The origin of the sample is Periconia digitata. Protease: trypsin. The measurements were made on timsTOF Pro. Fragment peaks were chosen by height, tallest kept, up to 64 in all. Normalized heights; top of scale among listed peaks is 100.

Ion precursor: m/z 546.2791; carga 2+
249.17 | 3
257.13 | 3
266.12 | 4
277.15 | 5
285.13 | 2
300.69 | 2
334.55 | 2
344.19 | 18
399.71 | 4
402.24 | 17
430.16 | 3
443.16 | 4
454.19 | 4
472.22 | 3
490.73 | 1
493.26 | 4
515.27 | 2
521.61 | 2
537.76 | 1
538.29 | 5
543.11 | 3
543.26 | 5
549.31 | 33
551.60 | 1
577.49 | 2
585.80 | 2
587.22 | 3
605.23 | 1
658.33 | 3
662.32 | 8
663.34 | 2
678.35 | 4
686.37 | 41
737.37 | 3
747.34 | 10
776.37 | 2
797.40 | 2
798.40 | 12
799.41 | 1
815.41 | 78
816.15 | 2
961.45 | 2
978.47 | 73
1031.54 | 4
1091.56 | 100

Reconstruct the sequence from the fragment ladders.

The precursor's neutral mass is 1090.544 Da, given m/z 546.2791 and charge 2+.

We read the y series from the C-terminus, starting from water plus a proton (19.018):
y ion 402.24: +383.22 = an open gap
y ion 549.31: +147.07 = F
y ion 686.37: +137.06 = H
y ion 815.41: +129.04 = E
y ion 978.47: +163.06 = Y
From the final y ion to the whole peptide (MH+): 113.08 = L/I

b ions: N-terminus first, starting mass one proton (1.007):
b ion 543.26: +542.25 = an open gap
b ion 747.34: +204.08 = a gap, perhaps F + G
Spacing between the final b ion and MH+ minus water: 326.20 = an open gap

b 747.34 plus y 402.24 differs from the neutral mass plus two protons by 57.02 = G

Result: LYEHFG(326.20 Da), incomplete where a mass is shown. Read L as L or I.

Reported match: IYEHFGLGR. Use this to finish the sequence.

326.20 = LGR (calculated 326.207)
Calculated mass 1090.556 Da; observed 1090.544 Da.

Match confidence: 99%
Fragment annotation: y4 = 402.24, y5 +F = 549.31, y6 +H = 686.37, y7 +E = 815.41, y8 +Y = 978.47, b4 = 543.26, b6 +FG = 747.34, y7-H2O = 797.40, y7-NH3 = 798.40, y8-NH3 = 961.45, precursor = 1091.56, internal-HF = 285.13